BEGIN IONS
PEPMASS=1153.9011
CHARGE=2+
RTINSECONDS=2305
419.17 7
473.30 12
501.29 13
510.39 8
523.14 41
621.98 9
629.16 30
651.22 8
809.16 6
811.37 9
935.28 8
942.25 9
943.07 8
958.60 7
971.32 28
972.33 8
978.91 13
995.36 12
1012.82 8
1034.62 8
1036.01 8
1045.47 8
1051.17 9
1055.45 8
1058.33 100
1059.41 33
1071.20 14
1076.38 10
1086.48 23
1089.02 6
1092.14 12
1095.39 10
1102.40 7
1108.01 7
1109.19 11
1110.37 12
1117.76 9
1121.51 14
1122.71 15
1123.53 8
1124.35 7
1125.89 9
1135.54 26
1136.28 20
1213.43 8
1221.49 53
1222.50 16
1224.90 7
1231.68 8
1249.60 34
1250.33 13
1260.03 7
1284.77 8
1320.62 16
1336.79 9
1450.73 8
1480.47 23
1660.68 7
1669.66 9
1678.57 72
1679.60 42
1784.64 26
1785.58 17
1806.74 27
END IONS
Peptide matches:
* TTC(triox)FQPTC(cam)VYSC(cam)C(cam)QPSC(cam)C(cam) (prob. 85%)
PTMs: trioxidation on C3, carbamidomethylation on C8, carbamidomethylation on C12, carbamidomethylation on C13, carbamidomethylation on C17 and carbamidomethylation on C18; Molecular formula: C89H135N25O35S6; Monoisotopic mass: 2305.7877 Da; Intensity explained: 63%; Bond coverage: 10 of 17; Species: Homo sapiens; Precursor neutral mass: 2305.788 Da; Stretches of unproven order: T1-F4, P6-T7, P15-C18
Peak assignments: 473.30 a4 | 501.29 b4 | 523.14 y4 | 629.16 b5 | 651.22 y5 | 809.16 b7-H2O | 811.37 y6 | 971.32 y7 | 972.33 y7 iso1 | 1058.33 y8 | 1059.41 y8 iso1 | 1086.48 b9 | 1221.49 y9 | 1222.50 y9 iso1 | 1231.68 b10-H2O | 1249.60 b10 | 1320.62 y10 | 1336.79 b11 | 1480.47 y11 | 1660.68 y13-H2O | 1678.57 y13 | 1679.60 y13 iso1 | 1784.64 b14 | 1785.58 b14 iso1 | 1806.74 y14

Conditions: The sample was obtained from Homo sapiens. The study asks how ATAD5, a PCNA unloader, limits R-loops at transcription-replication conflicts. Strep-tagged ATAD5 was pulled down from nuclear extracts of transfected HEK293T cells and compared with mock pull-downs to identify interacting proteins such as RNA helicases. Experimental condition: strain: HEK293T; material: nuclear extract; extract: Strep-Tactin pull-down. Proteins were digested with trypsin. Note that the data were acquired on Orbitrap Fusion Lumos with CID fragmentation. Fragment m/z values are accurate only to about 0.5.